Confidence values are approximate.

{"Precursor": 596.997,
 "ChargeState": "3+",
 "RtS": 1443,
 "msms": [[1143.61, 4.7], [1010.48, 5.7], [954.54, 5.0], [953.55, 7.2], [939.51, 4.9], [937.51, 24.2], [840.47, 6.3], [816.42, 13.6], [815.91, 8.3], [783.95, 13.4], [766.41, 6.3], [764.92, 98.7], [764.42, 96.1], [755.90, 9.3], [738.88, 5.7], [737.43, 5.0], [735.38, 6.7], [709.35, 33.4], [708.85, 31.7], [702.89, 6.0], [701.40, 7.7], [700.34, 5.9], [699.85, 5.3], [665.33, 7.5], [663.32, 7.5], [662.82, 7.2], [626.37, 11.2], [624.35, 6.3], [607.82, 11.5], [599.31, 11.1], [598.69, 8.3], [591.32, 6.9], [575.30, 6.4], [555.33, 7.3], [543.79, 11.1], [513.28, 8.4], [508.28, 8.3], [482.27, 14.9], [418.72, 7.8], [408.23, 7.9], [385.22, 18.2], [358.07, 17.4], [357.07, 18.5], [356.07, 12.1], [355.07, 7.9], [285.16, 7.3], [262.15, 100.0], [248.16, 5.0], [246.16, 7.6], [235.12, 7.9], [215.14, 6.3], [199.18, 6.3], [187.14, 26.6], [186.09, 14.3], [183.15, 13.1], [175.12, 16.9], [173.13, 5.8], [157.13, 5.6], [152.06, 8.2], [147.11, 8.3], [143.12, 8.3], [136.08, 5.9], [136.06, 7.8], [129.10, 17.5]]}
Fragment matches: y1 +R at 175.12, y2 +S at 262.15, y7 2+ at 418.72, y12 2+ at 702.89, b3 +RID at 385.22, b4 +Q at 513.28, b5 +L at 626.37, b8 +LVD at 953.55, b9 2+ +R at 555.33, b13 2+ at 764.42, b13-NH3 2+ at 755.90, p-NH3 3+ at 591.32, b13 2+ isotope at 764.92
Best match: RIDQLLVDRGVFDSR - very high, 99%
Elemental formula: C77H129N25O24; Backbone bonds with an ion: 7 of 14; Protein match: rRNA methylase (CCNA_01385, A0A0H3C7Y8); Order not fixed by the main ion series: R1-D3, L6-D8, G10-D13

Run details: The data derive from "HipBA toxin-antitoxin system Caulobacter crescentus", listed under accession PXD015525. Species of origin: Caulobacter vibrioides NA1000. The study examines three hipBA toxin-antitoxin modules in Caulobacter crescentus and their role in antibiotic persistence and phosphorylation of aminoacyl-tRNA synthetases. These runs are an initial phosphoproteome of unstressed wild-type NA1000 in exponential growth, analysed as strong cation exchange fractions enriched for phosphopeptides. Cells lysed by pressure disruption, TCA/acetone protein precipitation, Lys-C/trypsin digestion, SCX fractionation, Fe-IMAC phosphopeptide enrichment; nano-LC C18 reversed phase, Q Exactive data-dependent MS/MS, positive mode. Experimental condition: strain: NA1000; material: cells; genotype: wild type; time: exponential phase; medium: PYE; extract: SCX fraction, IMAC phosphopeptide enrichment. Cleaved with trypsin. Fragment spectra were generated by HCD and measured on Q Exactive.